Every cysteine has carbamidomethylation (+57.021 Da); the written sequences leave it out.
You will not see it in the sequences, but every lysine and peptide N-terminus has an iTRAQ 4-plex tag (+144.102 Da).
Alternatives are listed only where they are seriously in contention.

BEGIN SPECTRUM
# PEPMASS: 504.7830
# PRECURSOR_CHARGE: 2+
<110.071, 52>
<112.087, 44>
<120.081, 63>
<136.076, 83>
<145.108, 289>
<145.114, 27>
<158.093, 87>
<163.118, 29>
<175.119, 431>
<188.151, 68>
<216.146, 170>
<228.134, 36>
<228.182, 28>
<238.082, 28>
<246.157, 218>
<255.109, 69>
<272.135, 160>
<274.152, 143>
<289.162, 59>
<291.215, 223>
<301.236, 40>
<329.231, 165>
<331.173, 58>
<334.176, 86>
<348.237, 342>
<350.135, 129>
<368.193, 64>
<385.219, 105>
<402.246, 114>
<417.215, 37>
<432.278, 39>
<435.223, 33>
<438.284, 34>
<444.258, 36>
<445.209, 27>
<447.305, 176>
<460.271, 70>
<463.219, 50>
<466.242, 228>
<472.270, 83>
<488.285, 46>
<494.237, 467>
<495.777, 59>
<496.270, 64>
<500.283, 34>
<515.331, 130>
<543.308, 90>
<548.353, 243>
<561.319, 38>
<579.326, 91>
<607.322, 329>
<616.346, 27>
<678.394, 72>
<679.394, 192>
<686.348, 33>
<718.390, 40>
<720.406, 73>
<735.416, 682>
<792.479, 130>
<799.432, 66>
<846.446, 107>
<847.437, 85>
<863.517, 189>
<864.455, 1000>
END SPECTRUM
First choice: EGYIINR
Probability: 85%
Competing matches: EGYILNR (confidence 15%)
Modified residues: only the fixed ones; Formula: C42[13C]3H73N12[15N]O13; Monoisotopic mass: 1007.5522 Da; Mass error: -0.7 ppm; Neutral mass: 1007.551 Da; Order taken from the database: none
Annotation, assuming the first: {"112.087": "R-NH3 immonium", "136.076": "Y immonium", "145.108": "whole tag", "158.093": "y1-NH3+", "175.119": "y1+", "228.134": "int IN", "246.157": "a1+", "272.135": "y2-NH3+", "274.152": "b1+", "289.162": "y2+", "331.173": "b2+", "334.176": "int GYI", "385.219": "y3-NH3+", "402.246": "y3+", "466.242": "a3+", "494.237": "b3+", "495.777": "p-H2O++", "496.270": "p-NH3++", "515.331": "y4+", "579.326": "a4+", "607.322": "b4+", "678.394": "y5+", "718.390": "y6-NH3+", "720.406": "b5+", "735.416": "y6+"}

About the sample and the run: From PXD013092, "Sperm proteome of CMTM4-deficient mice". Sample species: Mus musculus. Conditions of this sample: material: sperm; itraq mix: Cmtm4 knockout and wild type. Enzyme used for proteolysis: trypsin. The instrument in this experiment was Q Exactive.